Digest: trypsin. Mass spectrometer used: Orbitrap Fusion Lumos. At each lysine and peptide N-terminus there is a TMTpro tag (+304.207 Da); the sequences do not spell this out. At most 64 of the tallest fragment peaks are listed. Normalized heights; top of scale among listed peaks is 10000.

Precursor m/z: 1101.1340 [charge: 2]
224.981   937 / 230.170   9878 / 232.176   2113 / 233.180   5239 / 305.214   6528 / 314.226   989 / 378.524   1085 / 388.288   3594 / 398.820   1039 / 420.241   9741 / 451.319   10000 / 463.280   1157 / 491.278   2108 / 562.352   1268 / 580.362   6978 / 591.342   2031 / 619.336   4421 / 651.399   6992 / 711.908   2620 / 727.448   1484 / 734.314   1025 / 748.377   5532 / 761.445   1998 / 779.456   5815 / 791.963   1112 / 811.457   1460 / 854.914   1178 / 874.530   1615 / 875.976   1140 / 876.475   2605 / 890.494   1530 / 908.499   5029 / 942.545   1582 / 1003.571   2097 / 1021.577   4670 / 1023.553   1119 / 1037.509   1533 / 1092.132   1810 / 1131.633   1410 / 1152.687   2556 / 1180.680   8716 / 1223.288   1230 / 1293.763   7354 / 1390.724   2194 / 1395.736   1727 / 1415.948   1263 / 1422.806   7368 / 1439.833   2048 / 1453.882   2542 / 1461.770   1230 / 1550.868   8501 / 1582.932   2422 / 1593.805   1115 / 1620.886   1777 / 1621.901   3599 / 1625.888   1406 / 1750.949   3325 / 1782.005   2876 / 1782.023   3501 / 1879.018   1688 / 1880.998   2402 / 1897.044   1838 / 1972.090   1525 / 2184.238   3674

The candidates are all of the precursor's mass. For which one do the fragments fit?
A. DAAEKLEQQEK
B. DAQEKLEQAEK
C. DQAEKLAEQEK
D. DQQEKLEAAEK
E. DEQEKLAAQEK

The answer is B.

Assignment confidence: confident
Peak identities:
305.214: cleaved tag
420.241: b1
451.319: y1
463.280: a2
491.278: b2
562.352: y2-H2O
580.362: y2
591.342: a3
619.336: b3
651.399: y3
711.908: b7^2
727.448: y7^2
748.377: b4
761.445: y4-H2O
779.456: y4
791.963: y8^2
811.457: b9^2
875.976: b10^2
890.494: y5-H2O
908.499: y5
1003.571: y6-H2O
1021.577: y6
1092.132: precursor-H2O^2
1152.687: a5
1180.680: b5
1293.763: b6
1422.806: b7
1453.882: y7
1550.868: b8
1582.932: y8
1621.901: b9
1750.949: b10
1782.023: y10